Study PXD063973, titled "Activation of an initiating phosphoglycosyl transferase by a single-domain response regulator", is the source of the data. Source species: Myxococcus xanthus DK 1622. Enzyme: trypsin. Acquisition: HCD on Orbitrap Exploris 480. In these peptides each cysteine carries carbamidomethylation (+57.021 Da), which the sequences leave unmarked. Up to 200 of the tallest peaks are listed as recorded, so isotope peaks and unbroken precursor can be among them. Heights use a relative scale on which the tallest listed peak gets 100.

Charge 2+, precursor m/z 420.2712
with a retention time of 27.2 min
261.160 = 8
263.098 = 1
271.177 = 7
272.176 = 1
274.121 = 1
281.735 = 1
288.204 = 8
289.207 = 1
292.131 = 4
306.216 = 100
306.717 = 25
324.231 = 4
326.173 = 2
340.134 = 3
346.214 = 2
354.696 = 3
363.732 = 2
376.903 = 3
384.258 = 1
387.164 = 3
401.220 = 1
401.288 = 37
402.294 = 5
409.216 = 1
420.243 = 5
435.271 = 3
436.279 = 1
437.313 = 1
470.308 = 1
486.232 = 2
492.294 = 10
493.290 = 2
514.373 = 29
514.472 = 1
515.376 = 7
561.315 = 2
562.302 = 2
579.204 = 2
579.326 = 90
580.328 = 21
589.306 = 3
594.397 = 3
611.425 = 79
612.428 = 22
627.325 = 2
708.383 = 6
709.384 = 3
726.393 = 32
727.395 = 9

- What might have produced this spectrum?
  LDPLILR
Confidence: confident

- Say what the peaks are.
  - 306.216: y5 2+
- 611.425: y5
- 401.288: y3
- 514.373: y4
- 306.717: y5 2+ iso1
- 612.428: y5 iso1
- 288.204: y2
- 515.376: y4 iso1
- 271.177: y2-NH3
- 402.294: y3 iso1
- 324.231: internal PLI
- 594.397: y5-NH3
- 363.732: y6 2+
- 326.173: b3
- 437.313: internal PLIL
- 384.258: y3-NH3
- 289.207: y2 iso1

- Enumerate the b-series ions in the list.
  b3.

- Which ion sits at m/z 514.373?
  The signal at m/z 514.373 corresponds to y4, namely the last 4 residues (LILR), charge 1+.

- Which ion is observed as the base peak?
  The ion y5 2+ gives the peak at m/z 306.216; it corresponds to the last 5 residues (PLILR), charge 2+.